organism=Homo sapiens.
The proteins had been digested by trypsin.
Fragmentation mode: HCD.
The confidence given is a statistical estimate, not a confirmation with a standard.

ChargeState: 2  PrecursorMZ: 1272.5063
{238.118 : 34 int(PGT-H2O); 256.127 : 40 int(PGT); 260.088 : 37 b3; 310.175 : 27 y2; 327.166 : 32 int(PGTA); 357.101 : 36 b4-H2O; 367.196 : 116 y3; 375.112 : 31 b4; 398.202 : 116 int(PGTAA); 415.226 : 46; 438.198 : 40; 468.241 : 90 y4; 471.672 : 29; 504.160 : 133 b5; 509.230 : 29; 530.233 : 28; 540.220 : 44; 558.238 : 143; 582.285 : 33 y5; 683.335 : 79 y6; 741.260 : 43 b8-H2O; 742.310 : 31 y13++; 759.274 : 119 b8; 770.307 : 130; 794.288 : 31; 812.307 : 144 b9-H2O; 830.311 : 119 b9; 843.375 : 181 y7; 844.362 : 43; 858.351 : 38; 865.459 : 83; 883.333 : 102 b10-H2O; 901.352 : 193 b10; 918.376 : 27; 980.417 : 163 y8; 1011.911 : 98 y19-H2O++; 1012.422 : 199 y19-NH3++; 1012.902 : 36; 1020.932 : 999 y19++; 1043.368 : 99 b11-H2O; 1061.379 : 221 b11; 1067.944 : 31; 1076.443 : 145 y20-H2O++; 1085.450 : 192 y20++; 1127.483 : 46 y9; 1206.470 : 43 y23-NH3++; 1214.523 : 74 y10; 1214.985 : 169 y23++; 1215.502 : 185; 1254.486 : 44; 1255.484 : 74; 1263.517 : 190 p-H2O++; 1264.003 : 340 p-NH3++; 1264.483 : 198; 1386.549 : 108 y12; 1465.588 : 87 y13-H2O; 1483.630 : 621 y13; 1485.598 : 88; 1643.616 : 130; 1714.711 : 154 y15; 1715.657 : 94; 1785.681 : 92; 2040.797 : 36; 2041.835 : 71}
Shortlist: {"DGSDEPGTAAC[Carbamidomethyl]PN[Deamidated]GSFHC[Carbamidomethyl]TNTGYK": "99%"}
Elemental formula: C103H150N30O42S2
Mass error: +0.6 ppm
Intensity explained: 76%
Backbone bonds with an ion: 18 of 23
Source protein: Glucosidase 2 subunit beta (PRKCSH, P14314)
Residues: 60-83
Protein's organism: Homo sapiens
Stretches of unproven order: G2-S3, P6-T8, N13-G14, Y23-K24